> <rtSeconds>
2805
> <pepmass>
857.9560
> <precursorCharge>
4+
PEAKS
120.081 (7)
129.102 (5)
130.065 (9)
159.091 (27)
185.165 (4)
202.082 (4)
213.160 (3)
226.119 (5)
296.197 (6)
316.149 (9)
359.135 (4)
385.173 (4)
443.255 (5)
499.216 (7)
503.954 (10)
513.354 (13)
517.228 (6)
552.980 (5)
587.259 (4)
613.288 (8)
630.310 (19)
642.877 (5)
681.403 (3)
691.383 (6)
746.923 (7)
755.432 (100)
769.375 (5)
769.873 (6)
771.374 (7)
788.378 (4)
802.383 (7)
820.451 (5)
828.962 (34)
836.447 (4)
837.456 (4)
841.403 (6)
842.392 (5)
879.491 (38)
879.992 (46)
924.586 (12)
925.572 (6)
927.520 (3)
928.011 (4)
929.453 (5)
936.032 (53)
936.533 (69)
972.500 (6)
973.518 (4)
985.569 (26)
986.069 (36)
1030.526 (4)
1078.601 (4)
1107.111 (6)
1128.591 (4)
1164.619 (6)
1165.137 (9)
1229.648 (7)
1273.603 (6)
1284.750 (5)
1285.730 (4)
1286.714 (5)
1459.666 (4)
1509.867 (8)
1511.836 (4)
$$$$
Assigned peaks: 513.35 y4; 924.59 y7; 1284.75 y11; 642.88 y11++; 1509.87 y13; 755.43 y13++; 503.95 y13+++; 828.96 y14++; 552.98 y14+++; 879.49 y15++; 936.03 y16++; 985.57 y17++; 1078.60 y18++; 1107.11 y19++; 1164.62 y20++; 316.15 b3; 517.23 b5; 630.31 b6; 788.38 b8; 972.50 b10; 1273.60 b13; 1459.67 b14; 129.10 y1-H2O; 746.92 y13-NH3++; 820.45 y14-NH3++; 927.52 y16-NH3++; 385.17 b4-H2O; 499.22 b5-H2O; 613.29 b6-NH3; 841.40 b9-H2O; 842.39 b9-NH3; 185.17 internal-VI-CO; 202.08 internal-SN; 213.16 internal-VI; 226.12 internal-PQ; 359.14 internal-DGW; 120.08 imm F; 159.09 imm W; 879.99 y15++ isotope; 936.53 y16++ isotope; 986.07 y17++ isotope
Best match: SDISNIGTALEDGWVITFPQGTTTPWKPLRK
Confidence: 99%
Monoisotopic mass: 3427.7776 Da; Precursor error: +5.0 ppm; Bonds covered: 16 of 30; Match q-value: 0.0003; Source protein: Phospholipid/glycerol acyltransferase (Celly_0202, F0RGL2); Protein positions: 141-171; Neutral mass: 3427.795 Da

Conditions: The study's record names Cellulophaga lytica and Pseudosulfitobacter pseudonitzschiae. The sample: material: cells from agar colonies; medium: RMAR agar (1.2% agar). The proteins were cleaved with trypsin. The peptide ions were fragmented by HCD; the mass spectrometer was Orbitrap Exploris 480.